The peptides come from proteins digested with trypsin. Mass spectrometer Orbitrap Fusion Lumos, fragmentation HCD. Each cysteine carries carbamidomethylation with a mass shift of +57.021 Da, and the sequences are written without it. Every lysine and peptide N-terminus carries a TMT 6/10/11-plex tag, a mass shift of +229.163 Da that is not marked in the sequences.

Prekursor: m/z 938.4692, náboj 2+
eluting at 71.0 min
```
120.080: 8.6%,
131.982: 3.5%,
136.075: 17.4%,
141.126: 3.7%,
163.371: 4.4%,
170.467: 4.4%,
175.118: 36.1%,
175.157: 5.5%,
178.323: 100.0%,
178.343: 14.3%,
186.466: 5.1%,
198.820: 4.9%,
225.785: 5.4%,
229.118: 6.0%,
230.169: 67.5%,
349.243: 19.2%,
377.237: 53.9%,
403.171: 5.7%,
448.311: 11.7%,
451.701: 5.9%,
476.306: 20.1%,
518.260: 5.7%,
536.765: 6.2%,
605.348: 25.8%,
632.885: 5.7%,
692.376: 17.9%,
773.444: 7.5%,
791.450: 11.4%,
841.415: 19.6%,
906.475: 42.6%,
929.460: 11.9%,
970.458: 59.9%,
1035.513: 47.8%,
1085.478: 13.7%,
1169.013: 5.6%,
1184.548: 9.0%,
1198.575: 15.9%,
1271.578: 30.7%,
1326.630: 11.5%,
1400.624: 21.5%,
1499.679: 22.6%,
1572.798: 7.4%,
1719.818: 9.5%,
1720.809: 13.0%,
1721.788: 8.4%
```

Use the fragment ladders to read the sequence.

The precursor appears at m/z 938.4692 with charge 2+; its neutral mass is 1874.924 Da.

Reading from the C-terminal end, the y series starts at water plus a proton (19.018):
y1 175.118: +156.100 = R
y? 841.415: +666.297 = a stretch of undetermined residues
y? 970.458: +129.043 = E
y? 1085.478: +115.020 = D
y? 1184.548: +99.070 = V
y? 1271.578: +87.030 = S
y? 1400.624: +129.046 = E
y? 1499.679: +99.055 = V
From: last y ion; to: whole peptide (MH+); difference: 376.25 = F with the terminal +229.16

Stepping through the b ions from the N-terminus, beginning from a proton (1.007):
b1 377.237: +376.230 = F with the terminal +229.16
b2 476.306: +99.069 = V
b3 605.348: +129.042 = E
b4 692.376: +87.028 = S
b5 791.450: +99.074 = V
b6 906.475: +115.025 = D
b7 1035.513: +129.038 = E
b8 1198.575: +163.062 = Y
b9 1326.630: +128.055 = Q

Given the precursor mass, the b ion at 1326.630 and the y ion at 175.118 break bonds that are 375.19 apart: a stretch of undetermined residues

Together the steps give FVESVDEYQ[375.19 Da]R, with each open stretch written as its mass.

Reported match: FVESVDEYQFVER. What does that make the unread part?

375.19 = FVE (calculated 375.179)
The peptide's calculated mass is 1874.925 Da.

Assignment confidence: confident, 99%
Explained peaks: tag ion (230.17) | y_7 (970.46) | b_1 (377.24) | b_7 (1035.51) | b_6 (906.48) | y_1 (175.12) | y_10 (1271.58) | b_3 (605.35) | y_12 (1499.68) | y_11 (1400.62) | b_2 (476.31) | y_6 (841.42) | a_1 (349.24) | b_4 (692.38) | Y immonium (136.08) | b_8 (1198.58) | y_8 (1085.48) | parent-H2O++ (929.46) | a_2 (448.31) | b_9 (1326.63) | b_5 (791.45) | y_9 (1184.55) | F immonium (120.08) | b_5-H2O (773.44) | int(VE) (229.12)